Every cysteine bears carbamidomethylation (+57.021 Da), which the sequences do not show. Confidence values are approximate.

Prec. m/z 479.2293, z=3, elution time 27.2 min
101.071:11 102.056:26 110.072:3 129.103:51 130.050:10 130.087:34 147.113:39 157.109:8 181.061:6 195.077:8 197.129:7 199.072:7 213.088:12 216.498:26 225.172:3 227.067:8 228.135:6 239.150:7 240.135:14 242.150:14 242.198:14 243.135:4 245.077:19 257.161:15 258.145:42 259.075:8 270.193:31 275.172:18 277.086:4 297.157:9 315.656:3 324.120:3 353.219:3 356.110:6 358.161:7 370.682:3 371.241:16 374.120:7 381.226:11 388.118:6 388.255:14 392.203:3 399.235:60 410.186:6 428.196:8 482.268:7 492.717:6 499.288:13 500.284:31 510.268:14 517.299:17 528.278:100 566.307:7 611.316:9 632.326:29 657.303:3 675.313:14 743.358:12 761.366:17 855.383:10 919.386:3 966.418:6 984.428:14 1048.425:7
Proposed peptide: RIEEM[+15.9949]EDELQK
Confidence: firm
Modified residues: oxidation on M5
Calculated monoisotopic mass: 1434.6661 Da
Precursor mass error: +0.0 ppm
Matched intensity: 80%
Cleavages seen: 9 of 10
Protein: Transport and Golgi organization protein 1 homolog (MIA3, Q5JRA6)
Location: 1572-1582
Protein's organism: Homo sapiens
Precursor neutral mass: 1434.666 Da
Order taken from the database: R1-I2
Peak annotations: 528.278 is b4; 399.235 is b3; 129.103 is y1-H2O; 258.145 is y2-NH3; 147.113 is y1; 130.087 is y1-NH3; 270.193 is b2; 500.284 is a4; 632.326 is y5; 102.056 is E immonium; 245.077 is int(ED); 275.172 is y2; 517.299 is y4; 761.366 is y6; 371.241 is a3; 257.161 is y2-H2O; 675.313 is b5; 510.268 is b4-H2O; 388.255 is y3; 984.428 is b8-CH4SO; 242.150 is int(LQ); 242.198 is a2; 499.288 is y4-H2O; 743.358 is y6-H2O; 381.226 is b3-H2O; 101.071 is Q immonium; 855.383 is b7-CH4SO; 611.316 is b5-CH4SO; 259.075 is int(EM[+15.9949]-H2O); 227.067 is int(ED-H2O); 374.120 is int(EDE); 358.161 is int(DEL); 1048.425 is b8; 356.110 is int(EDE-H2O); 243.135 is int(IE); 277.086 is int(EM[+15.9949]); 657.303 is b5-H2O; 919.386 is b7

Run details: Recorded for this sample: material: SDS-PAGE gel band of immunoprecipitate; treatment: immunoprecipitation with monoclonal antibody; extract: antibody pull-down, in-gel digest. Cleavage enzyme: trypsin. The method of fragmentation was HCD.